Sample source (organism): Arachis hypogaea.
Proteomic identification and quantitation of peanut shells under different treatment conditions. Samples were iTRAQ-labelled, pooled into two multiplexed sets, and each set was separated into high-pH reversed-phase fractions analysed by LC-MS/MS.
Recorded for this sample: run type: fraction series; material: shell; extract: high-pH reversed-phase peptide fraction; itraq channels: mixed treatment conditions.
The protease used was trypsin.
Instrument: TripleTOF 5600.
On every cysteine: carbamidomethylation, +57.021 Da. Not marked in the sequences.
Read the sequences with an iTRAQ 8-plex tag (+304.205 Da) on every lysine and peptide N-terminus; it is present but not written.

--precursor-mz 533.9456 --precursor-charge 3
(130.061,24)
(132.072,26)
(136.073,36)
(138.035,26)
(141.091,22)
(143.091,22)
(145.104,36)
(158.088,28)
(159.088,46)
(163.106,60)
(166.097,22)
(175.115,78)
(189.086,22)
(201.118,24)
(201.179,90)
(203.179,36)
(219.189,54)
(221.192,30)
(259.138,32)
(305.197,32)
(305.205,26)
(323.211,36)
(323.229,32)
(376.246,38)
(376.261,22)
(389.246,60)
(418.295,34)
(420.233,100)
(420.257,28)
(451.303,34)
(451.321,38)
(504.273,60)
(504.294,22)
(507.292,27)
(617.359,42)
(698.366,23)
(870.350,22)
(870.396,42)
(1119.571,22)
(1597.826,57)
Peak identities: 175.115 (y1 +R); 389.246 (y3 +IT); 504.273 (y4 +D); 617.359 (y5 +I); 420.233 (b1 +D); 158.088 (y1-NH3); 259.138 (y2-NH3); 136.073 (imm(Y))
Match: DYDDGLIDITR (prob. 0.99)
Mods: only the fixed ones | Elemental formula: C62[13C]7H110N17[15N]O25 | Theoretical neutral mass: 1598.8095 Da | Share of listed intensity explained: 29% | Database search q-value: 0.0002 | From protein: Pectate lyase (DS421_19g669300, A0A6B9VCX0) | Taxon: Arachis hypogaea | Measured neutral mass: 1598.815 Da | Order not fixed by the main ion series: Y2-L6, I9-T10